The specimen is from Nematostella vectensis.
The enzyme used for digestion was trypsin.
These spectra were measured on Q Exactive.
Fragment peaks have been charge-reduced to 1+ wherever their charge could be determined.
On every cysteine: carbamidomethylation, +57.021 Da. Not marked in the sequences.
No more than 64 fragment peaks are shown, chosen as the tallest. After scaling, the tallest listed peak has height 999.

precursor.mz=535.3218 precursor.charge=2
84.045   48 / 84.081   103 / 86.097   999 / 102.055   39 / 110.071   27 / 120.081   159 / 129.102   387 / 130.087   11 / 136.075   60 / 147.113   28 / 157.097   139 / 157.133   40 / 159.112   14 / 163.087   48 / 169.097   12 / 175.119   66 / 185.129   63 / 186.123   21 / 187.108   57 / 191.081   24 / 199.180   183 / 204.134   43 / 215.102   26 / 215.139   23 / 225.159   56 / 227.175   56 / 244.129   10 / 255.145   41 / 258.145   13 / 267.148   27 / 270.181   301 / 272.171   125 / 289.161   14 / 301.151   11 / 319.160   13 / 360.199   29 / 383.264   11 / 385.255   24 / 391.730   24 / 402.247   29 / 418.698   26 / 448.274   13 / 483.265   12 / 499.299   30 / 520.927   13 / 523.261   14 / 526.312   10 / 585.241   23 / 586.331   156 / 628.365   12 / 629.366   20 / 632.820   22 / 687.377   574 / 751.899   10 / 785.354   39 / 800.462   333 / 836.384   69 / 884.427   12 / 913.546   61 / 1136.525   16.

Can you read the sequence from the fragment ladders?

Since the precursor at m/z 535.3218 has charge 2+, its neutral mass is 1068.629 Da.

Series: y; read from: C-terminus; start: water plus a proton (19.018):
y1 175.119: +156.101 = R
y2 272.171: +97.052 = P
y3 385.255: +113.084 = L/I
y4 499.299: +114.044 = N
y5 586.331: +87.032 = S
y6 687.377: +101.046 = T
y7 800.462: +113.085 = L/I
y8 913.546: +113.084 = L/I
Step from the last y ion to MH+: 156.09 = a gap that may be R, or G + V (this step gives no order)

b ladder, starting at 1.007 for a proton, read from the N-terminus:
b 157.097: +156.090 = a gap that may be R, or G + V (this step gives no order)
b 270.181: +113.084 = L/I
b 383.264: +113.083 = L/I

Partial sequence: <156.090>LLTSNLPR. L stands for leucine or isoleucine, which have the same mass.

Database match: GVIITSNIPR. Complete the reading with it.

156.090 = GV (calculated 156.090)
Calculated mass 1068.629 Da; observed 1068.629 Da.

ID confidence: 99%
Annotated peaks: 175.12 -> y1 | 272.17 -> y2 | 385.26 -> y3 | 499.30 -> y4 | 586.33 -> y5 | 687.38 -> y6 | 800.46 -> y7 | 913.55 -> y8 | 157.10 -> b2 | 270.18 -> b3 | 383.26 -> b4 | 255.15 -> y2-17 | 391.73 -> y7-18^2 | 448.27 -> y8-18^2 | 129.10 -> a2 | 526.31 -> p-18^2 | 199.18 -> internal II-28 | 215.14 -> internal IT | 227.18 -> internal II | 86.10 -> imm(L/I)